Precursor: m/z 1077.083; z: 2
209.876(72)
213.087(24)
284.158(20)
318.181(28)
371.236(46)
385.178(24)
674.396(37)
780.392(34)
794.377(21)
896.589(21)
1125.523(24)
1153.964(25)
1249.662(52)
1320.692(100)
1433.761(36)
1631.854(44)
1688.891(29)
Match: GFIFGPTLAYNLNAGFVPVR (high, 90%)
Formula: C104H153N25O25
Theoretical neutral mass: 2152.1469 Da
Matched intensity: 58%
From protein: Adenine phosphoribosyltransferase (apt, B1XL39)
Residues: 61-80
Precursor neutral mass: 2152.151 Da
Order not fixed by the main ion series: G1-I3, P6-T7, Y10-A14, G15-V17, P18-R20
Peak identities: 371.236 -> y3, 674.396 -> y6, 1249.662 -> y11, 1320.692 -> y12, 1433.761 -> y13, 1631.854 -> y15, 1688.891 -> y16, 318.181 -> b3

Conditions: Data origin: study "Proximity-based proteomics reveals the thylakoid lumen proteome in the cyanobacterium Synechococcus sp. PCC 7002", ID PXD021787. The study covers Synechococcus sp. and Picosynechococcus sp. PCC 7002. Sample conditions: strain: PCC 7002; material: cells; medium: A+ medium, 37 °C, continuous light; treatment: biotin-phenol 2.5 mM 30 min then H2O2 10 mM 1 min (APEX2 labelling); extract: streptavidin enrichment of biotinylated proteins, on-bead trypsin digest. The peptides result from digestion with trypsin. Spectrometer: Q Exactive HF-X. These are deconvoluted peaks, so an ion of higher charge, the precursor included, can appear at its 1+ m/z.